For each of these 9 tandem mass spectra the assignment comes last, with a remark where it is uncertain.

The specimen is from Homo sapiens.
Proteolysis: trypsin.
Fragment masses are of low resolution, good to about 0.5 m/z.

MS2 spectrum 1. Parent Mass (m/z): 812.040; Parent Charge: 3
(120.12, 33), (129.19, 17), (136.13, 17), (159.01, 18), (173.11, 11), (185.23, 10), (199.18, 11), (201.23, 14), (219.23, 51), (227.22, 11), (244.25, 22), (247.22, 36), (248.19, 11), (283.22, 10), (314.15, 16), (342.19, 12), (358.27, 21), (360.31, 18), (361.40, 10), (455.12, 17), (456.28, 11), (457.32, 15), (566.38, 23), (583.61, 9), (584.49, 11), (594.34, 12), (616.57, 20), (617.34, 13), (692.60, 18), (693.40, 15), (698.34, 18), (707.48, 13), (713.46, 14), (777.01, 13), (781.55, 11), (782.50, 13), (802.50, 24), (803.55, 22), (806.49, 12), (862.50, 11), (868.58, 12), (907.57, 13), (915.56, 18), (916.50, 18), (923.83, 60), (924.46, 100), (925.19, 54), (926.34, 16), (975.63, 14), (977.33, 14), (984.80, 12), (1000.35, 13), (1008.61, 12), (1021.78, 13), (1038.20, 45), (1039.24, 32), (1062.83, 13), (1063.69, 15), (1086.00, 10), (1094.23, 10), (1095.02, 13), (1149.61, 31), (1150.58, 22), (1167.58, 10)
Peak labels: y2 +PK at 244.25, y3 +N at 358.27, y4 +V at 457.32, y5 +H at 594.34, y6 +L at 707.48, y10 at 1149.61, y15^2+ at 923.83, y16^2+ +C[+125.0477] at 1038.20, b2 +FV at 247.22, b3 +L at 360.31, y1-18 at 129.19, y2-17 at 227.22, a2 at 219.23, Imm-F at 120.12, y10 iso1 at 1150.58
Proposed peptide: FVLC[+125.0477]PEC[+125.0477]ENPETDLHVNPK
ID confidence: 90%

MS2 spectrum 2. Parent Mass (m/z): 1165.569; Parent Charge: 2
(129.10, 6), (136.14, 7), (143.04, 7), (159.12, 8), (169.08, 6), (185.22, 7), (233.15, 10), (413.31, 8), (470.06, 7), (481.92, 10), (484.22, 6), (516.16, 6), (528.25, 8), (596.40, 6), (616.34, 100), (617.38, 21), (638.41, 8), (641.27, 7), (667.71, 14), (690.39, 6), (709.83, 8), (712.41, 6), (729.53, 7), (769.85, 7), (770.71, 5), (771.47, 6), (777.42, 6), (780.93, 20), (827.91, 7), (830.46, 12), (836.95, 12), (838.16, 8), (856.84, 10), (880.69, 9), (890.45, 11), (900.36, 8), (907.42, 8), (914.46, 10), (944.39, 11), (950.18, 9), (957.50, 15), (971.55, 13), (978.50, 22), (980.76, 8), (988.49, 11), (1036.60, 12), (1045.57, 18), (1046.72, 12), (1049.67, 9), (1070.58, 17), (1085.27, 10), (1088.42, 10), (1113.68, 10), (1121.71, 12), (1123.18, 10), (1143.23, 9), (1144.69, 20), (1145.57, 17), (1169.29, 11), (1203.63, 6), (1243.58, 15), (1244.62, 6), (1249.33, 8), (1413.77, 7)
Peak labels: y5 at 616.34, y6 +I at 729.53, y7 +T at 830.46, y8 +N at 944.39, y9 +T at 1045.57, y10 +V at 1144.69, y11 +V at 1243.58, y13 +AV at 1413.77, b4 at 413.31, b5 +C[+125.0477] at 641.27, b8 +FEA at 988.49, y1-18 at 129.10, y6-17 at 712.41, b6-17 at 771.47, b7-17 at 900.36, b8-17 at 971.55, b9-17 at 1070.58, y5 iso1 at 617.38, y9 iso1 at 1046.72, y10 iso1 at 1145.57, y11 iso1 at 1244.62
Proposed peptide: INNAC[+125.0477]FEAVVVTNTIPQEDK
ID confidence: 90%

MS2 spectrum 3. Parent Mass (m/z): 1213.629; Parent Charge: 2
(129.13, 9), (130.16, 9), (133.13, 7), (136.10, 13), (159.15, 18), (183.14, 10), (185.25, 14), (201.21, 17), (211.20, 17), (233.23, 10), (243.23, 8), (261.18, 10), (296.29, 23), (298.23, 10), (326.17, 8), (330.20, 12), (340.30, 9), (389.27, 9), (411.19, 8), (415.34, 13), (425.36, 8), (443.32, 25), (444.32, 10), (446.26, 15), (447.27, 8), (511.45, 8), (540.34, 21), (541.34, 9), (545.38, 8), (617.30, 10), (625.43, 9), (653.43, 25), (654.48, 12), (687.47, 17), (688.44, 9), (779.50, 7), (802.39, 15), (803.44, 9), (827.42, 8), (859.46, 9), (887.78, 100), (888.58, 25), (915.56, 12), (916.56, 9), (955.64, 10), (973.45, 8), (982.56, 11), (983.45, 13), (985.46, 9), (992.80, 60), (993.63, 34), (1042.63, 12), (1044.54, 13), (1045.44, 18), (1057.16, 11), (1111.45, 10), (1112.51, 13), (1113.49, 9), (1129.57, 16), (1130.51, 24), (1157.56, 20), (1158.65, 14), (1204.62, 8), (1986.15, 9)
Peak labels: y4 at 446.26, y5 +V at 545.38, y7 +AA at 687.47, y8 +D at 802.39, y9 +L at 915.56, y10 +E at 1044.54, y15^2+ at 887.78, y17^2+ +PL at 992.80, y18^2+ +E at 1057.16, b2 +LS at 201.21, b4 +LE at 443.32, b5 +P at 540.34, b6 +L at 653.43, y1-18 at 129.13, b2-18 at 183.14, b3-18 at 296.29, b4-18 at 425.36, a4 at 415.34, a6 at 625.43, y11 or y20^2+ at 1157.56, precursor-18^2+ at 1204.62, Imm-Y at 136.10, b4 iso1 at 444.32, b5 iso1 at 541.34, b6 iso1 at 654.48, y7 iso1 at 688.44, y8 iso1 at 803.44, y9 iso1 at 916.56
Proposed peptide: LSLEPLPC[+125.0477]YQLELDAAVAEVK
ID confidence: 90%

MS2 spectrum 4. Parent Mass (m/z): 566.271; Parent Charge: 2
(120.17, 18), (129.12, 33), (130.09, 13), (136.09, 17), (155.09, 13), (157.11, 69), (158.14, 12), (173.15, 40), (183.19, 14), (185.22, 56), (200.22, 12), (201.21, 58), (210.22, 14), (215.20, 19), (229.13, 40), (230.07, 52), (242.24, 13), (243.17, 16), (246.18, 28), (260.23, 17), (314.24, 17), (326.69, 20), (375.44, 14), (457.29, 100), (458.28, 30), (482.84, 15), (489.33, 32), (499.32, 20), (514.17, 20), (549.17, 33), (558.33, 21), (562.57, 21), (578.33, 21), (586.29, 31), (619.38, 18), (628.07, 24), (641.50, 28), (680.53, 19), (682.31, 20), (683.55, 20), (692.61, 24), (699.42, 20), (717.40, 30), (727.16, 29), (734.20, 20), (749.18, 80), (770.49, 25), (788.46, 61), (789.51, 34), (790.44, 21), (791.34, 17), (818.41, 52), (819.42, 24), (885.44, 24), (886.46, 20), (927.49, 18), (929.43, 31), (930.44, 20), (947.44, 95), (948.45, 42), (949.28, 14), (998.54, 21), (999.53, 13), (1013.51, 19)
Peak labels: y2 +LK at 260.23, y5 +GGD at 489.33, y6 +C[+125.0477] at 717.40, y7 +T at 818.41, y8 +E at 947.44, b2 +AL at 185.22, b3 +E at 314.24, y1-18 at 129.12, y2-18 at 242.24, b6-18 at 682.31, a2 at 157.11, y7 iso1 at 819.42, y8 iso1 at 948.45
Proposed peptide: ALETC[+125.0477]GGDLK
ID confidence: 90%

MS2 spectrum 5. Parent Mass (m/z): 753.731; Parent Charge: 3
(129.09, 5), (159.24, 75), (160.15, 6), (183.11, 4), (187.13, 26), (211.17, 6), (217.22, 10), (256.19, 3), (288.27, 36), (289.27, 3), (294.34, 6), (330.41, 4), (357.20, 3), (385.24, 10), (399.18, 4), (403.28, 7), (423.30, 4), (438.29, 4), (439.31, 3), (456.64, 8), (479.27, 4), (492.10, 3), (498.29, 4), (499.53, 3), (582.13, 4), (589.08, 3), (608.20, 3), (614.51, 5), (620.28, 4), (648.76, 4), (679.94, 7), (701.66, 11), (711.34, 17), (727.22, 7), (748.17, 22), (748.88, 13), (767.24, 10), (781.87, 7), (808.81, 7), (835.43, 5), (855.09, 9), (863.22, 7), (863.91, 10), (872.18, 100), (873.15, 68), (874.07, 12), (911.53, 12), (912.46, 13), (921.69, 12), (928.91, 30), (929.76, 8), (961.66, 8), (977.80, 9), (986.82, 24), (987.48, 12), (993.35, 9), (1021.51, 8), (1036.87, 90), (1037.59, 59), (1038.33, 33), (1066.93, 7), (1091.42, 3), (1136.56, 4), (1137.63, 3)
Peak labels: y2 +LR at 288.27, y3 +D at 403.28, y14^2+ at 855.09, y18^3+ at 711.34, b4 at 438.29, b15^2+ at 872.18, b16^2+ +I at 928.91, b17^2+ +D at 986.82, y3-18 at 385.24, y4-18 at 498.29, b15-17^2+ or b15-18^2+ at 863.91, y7 or y15^2+ at 911.53, precursor-18^3+ at 748.17
Proposed peptide: KPLVLC[+125.0477]GDLNVAHEEIDLR
ID confidence: 85%

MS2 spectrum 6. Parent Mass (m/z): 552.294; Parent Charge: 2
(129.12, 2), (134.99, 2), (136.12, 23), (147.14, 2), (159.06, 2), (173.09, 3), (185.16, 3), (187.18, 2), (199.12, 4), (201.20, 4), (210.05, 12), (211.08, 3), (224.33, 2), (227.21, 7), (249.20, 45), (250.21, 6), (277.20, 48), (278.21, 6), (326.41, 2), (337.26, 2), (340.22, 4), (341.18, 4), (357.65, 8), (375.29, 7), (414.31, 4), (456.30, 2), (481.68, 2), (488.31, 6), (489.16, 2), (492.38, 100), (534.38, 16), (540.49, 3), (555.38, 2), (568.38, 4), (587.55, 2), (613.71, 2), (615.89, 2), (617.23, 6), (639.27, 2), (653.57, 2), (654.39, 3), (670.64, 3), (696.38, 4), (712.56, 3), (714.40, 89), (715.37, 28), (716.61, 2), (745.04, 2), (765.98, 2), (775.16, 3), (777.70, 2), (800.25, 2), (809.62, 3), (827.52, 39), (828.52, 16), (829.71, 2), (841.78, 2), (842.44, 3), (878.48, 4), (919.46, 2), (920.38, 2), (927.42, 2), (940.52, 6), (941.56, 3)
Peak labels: y1 +K at 147.14, y2 +C[+125.0477] at 375.29, y3 +L at 488.31, y5 +PE at 714.40, y6 +I at 827.52, y6^2+ at 414.31, y7 +L at 940.52, b2 +YL at 277.20, y1-18 at 129.12, y5-18 at 696.38, a2 at 249.20, y3 iso1 at 489.16, y5 iso1 at 715.37, y6 iso1 at 828.52, y7 iso1 at 941.56
Proposed peptide: YLIPELC[+125.0477]K
ID confidence: 90%

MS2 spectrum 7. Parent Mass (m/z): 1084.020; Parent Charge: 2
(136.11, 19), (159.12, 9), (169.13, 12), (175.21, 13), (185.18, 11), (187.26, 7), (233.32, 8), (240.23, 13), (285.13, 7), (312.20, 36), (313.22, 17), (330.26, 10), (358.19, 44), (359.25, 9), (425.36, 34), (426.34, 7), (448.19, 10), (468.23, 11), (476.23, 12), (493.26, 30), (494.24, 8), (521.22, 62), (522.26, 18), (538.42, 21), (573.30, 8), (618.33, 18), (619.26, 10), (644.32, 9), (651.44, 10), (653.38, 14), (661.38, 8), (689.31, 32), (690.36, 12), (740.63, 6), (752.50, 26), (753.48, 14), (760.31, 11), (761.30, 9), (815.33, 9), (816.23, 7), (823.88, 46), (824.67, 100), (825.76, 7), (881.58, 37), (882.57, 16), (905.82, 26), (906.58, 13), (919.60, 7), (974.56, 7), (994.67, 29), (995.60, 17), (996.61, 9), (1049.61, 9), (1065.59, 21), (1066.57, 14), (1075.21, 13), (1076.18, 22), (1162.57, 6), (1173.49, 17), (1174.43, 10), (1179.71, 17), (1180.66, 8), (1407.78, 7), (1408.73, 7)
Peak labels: y1 +R at 175.21, y2 +H at 312.20, y3 +I at 425.36, y4 +L at 538.42, y5 +L at 651.44, y6 +T at 752.50, y7 +E at 881.58, y8 +L at 994.67, y9 +A at 1065.59, y10 +N at 1179.71, y11 +C[+125.0477] at 1407.78, y14^2+ +PAA at 823.88, y15^2+ +Y at 905.82, b2 +C[+125.0477]E at 358.19, b3 +Y at 521.22, b4 +P at 618.33, b5 +A at 689.31, b6 +A at 760.31, b9 +C[+125.0477]NA at 1173.49, y10-17 at 1162.57, a2 at 330.26, a3 at 493.26, a5 at 661.38, precursor-18^2+ at 1075.21, Imm-Y at 136.11, b2 iso1 at 359.25, y3 iso1 at 426.34, b3 iso1 at 522.26, b5 iso1 at 690.36, y6 iso1 at 753.48, y7 iso1 at 882.57, y8 iso1 at 995.60, y9 iso1 at 1066.57, b9 iso1 at 1174.43, y10 iso1 at 1180.66, y11 iso1 at 1408.73
Proposed peptide: C[+125.0477]EYPAAC[+125.0477]NALETLLIHR
ID confidence: 90%

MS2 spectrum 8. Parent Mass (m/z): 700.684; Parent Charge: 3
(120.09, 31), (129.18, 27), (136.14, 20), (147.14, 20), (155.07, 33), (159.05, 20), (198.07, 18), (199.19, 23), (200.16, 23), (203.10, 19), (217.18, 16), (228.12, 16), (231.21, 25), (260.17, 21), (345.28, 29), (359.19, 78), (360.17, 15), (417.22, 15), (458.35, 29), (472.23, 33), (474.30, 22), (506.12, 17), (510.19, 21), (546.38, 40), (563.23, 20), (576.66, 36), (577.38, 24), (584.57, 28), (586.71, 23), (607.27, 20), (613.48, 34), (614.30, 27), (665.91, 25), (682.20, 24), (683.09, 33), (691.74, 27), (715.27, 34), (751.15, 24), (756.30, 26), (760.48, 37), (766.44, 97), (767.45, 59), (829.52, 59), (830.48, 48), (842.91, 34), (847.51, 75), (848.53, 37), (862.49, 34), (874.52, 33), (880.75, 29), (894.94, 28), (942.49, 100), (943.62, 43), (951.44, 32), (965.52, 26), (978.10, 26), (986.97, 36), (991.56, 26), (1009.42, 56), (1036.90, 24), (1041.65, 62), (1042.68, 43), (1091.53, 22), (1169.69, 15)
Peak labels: y1 +K at 147.14, y2 +L at 260.17, y6 at 613.48, y7 +F at 760.48, y8 +S at 847.51, y10 +PF at 1091.53, y10^2+ at 546.38, y17^2+ at 951.44, y18^2+ +A at 986.97, b10 at 1009.42, b10-18 at 991.56, b2 or y1-18 at 129.18, Imm-F at 120.09, y8 iso1 at 848.53
Proposed peptide: GAALDVHESEPFSFAQGPLK
ID confidence: 90%

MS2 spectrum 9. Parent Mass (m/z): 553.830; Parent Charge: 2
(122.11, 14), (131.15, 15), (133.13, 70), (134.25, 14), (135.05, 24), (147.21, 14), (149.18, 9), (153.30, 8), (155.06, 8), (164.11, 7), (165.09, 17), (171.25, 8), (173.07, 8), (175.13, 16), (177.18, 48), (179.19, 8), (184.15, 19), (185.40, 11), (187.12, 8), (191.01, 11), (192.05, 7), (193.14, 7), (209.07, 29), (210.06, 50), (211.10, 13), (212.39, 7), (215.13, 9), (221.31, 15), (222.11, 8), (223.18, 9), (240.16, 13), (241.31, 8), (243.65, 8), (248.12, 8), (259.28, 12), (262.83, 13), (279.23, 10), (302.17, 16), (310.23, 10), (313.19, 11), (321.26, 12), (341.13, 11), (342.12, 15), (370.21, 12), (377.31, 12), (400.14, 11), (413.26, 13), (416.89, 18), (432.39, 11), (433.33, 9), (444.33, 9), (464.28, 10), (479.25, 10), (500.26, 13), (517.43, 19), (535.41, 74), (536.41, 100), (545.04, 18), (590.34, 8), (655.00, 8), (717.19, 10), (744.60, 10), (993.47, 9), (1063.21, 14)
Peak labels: none made
Proposed peptide: no peptide assigned